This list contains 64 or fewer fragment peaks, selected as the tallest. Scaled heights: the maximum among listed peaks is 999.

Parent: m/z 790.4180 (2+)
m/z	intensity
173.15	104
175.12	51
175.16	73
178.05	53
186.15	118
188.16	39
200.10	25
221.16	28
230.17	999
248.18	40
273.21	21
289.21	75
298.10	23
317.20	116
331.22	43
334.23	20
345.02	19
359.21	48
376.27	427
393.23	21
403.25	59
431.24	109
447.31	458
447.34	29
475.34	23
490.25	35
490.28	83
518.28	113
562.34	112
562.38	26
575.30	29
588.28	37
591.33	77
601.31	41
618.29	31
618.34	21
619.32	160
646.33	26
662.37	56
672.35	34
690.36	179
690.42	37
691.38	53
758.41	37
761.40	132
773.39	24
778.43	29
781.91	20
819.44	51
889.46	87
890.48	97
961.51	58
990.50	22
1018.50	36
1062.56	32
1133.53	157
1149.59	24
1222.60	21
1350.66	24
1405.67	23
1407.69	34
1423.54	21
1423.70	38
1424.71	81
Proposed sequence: [+229.1629]-SNSTAAQEDAK[+229.1629], 99%
Elemental formula: C59[13C]8H112N16[15N]2O25
Error: -2.6 ppm
Matched intensity: 75%
Backbone bonds with an ion: 10 of 10
From protein: Zinc finger protein 185 (ZNF185, O15231)
Protein positions: 388-398
Protein's organism: Homo sapiens
Neutral mass: 1578.821 Da
Fragment ions: y1 = 376.27, y2 = 447.31, y3 = 562.34, y4 = 691.38, y5 = 819.44, y6 = 890.48, y7 = 961.51, y8 = 1062.56, y9 = 1149.59, y9++ = 575.30, b1 = 317.20, b2 = 431.24, b3 = 518.28, b4 = 619.32, b5 = 690.36, b6 = 761.40, b7 = 889.46, b8 = 1018.50, b9 = 1133.53, b4-H2O = 601.31, b5-H2O = 672.35, a1 = 289.21, a2 = 403.25, a3 = 490.28, a4 = 591.33, a5 = 662.37, a8 = 990.50, p-NH3++ = 781.91, internal AQ = 200.10, whole tag = 230.17

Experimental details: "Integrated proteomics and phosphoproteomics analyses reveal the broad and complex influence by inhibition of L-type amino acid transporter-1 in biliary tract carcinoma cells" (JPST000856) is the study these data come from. The sample comes from Homo sapiens. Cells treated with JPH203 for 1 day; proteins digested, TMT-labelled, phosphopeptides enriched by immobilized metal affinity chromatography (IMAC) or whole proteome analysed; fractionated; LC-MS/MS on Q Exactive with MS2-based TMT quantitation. Experimental condition: strain: HuCCT1; material: biliary tract cancer cells; extract: whole proteome. The digestion used trypsin. Acquisition was done on Q Exactive.